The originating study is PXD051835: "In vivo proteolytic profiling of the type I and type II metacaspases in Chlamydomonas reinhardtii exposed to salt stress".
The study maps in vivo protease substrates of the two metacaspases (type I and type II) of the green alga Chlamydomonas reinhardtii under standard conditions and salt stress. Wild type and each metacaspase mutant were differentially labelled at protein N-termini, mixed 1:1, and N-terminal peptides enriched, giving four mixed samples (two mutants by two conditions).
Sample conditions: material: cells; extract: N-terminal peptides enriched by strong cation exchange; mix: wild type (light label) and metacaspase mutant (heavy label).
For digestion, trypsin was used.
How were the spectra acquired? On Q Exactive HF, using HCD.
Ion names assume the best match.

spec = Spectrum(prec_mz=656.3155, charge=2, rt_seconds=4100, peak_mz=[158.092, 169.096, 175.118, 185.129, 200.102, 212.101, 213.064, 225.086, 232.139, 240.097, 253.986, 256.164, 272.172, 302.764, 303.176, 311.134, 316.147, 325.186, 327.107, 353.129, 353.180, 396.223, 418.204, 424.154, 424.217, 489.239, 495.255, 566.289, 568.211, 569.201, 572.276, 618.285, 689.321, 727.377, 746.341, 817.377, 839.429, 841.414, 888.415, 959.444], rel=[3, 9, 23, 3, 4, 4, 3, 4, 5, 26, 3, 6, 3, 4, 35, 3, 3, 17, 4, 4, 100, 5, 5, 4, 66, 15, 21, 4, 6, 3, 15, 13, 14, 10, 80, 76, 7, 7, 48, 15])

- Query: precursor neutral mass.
  1310.616 Da, calculated as (m/z − 1.00728) × 2.

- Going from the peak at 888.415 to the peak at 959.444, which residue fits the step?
  Observed 71.029, residue mass 71.037, matched to alanine (A).

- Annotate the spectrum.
  158.092 [y(1)-NH3+], 175.118 [y(1)+], 185.129 [int LA], 200.102 [int AAG], 212.101 [a(2)+], 232.139 [y(2)+], 240.097 [b(2)+], 256.164 [int LAA], 303.176 [y(3)+], 325.186 [a(3)+], 353.180 [b(3)+], 396.223 [a(4)+], 418.204 [y(4)+], 424.217 [b(4)+], 489.239 [y(5)+], 495.255 [b(5)+], 566.289 [b(6)+], 618.285 [y(6)+], 689.321 [y(7)+], 746.341 [y(8)+], 817.377 [y(9)+], 888.415 [y(10)+], 959.444 [y(11)+]

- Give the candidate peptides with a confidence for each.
  [Gln->pyro-Glu]-QQLAAAGAEADAGR (prob. 99%)